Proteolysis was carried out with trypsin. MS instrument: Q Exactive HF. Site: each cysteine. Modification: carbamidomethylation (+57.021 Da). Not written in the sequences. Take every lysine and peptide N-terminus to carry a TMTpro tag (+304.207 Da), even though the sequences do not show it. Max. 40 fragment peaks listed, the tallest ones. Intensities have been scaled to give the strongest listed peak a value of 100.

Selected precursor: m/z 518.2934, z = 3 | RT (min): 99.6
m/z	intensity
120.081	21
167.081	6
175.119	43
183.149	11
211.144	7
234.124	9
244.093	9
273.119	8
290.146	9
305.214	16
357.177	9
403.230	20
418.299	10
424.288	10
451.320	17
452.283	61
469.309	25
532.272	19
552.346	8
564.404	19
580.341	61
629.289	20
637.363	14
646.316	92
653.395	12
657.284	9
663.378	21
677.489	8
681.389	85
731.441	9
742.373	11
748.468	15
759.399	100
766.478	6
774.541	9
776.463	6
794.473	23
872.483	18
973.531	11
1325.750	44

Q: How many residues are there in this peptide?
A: It contains 10 residues.

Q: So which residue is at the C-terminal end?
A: R, that is, arginine.

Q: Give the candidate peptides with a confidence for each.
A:
- FQTLLNELDR, confident

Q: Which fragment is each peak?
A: 175.119 -> y1, 290.146 -> y2, 403.230 -> y3, 532.272 -> y4, 646.316 -> y5, 759.399 -> y6, 872.483 -> y7, 973.531 -> y8, 452.283 -> b1, 580.341 -> b2, 681.389 -> b3, 794.473 -> b4, 273.119 -> y2-NH3, 629.289 -> y5-NH3, 742.373 -> y6-NH3, 663.378 -> b3-H2O, 776.463 -> b4-H2O, 424.288 -> a1, 552.346 -> a2, 653.395 -> a3, 766.478 -> a4, 244.093 -> int(NE), 357.177 -> int(LNE), 120.081 -> immonium F, 305.214 -> intact tag

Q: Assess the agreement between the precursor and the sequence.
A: Calculated m/z 518.2933 implies an error of +0.1 ppm.

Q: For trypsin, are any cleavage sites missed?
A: None present.